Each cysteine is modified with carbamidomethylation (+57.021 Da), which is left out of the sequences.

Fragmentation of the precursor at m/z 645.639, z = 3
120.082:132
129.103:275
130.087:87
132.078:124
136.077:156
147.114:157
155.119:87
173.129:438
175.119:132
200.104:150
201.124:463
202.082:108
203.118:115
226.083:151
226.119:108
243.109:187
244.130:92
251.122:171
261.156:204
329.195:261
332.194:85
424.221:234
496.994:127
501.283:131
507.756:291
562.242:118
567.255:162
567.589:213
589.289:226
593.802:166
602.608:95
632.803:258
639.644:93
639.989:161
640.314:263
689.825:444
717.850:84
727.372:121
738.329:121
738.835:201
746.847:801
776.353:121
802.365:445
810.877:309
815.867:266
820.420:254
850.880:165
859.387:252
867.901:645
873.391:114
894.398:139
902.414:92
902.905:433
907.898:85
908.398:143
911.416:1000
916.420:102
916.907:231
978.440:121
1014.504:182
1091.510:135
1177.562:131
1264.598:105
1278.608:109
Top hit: LSNQNNSYGTRFEYNK
Certainty: 99%
Lower-ranked matches: none in contention
Formula: C83H123N25O29 | Theoretical neutral mass: 1933.8919 Da | Intensity explained: 63% | Bond coverage: 12 of 15 | Taxon: Homo sapiens | Precursor neutral mass: 1933.895 Da | Residues whose order the peaks leave open: T10-E13
Interpreted peaks: F immonium = 120.082, y1-18 = 129.103, y1-17 = 130.087, Y immonium = 136.077, y1 = 147.114, a2 = 173.129, b2 = 201.124, SN internal = 202.082, NQ internal = 243.109, y2-17 = 244.130, y2 = 261.156, y3 = 424.221, y8^2 = 507.756, y9^2 = 589.289, y10^2 = 632.803, y11^2 = 689.825, y12-17^2 = 738.329, y12-17^2+i = 738.835, y12^2 = 746.847, y13-17^2 = 802.365, y13^2 = 810.877, y14-17^2 = 859.387, y14^2 = 867.901, y15-18^2 = 902.414, y15-17^2 = 902.905, y15^2 = 911.416, b9 = 978.440, y8 = 1014.504, y9 = 1177.562, y10 = 1264.598

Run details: The sample was sourced from Homo sapiens. The proteins were cleaved with trypsin. These are HCD spectra.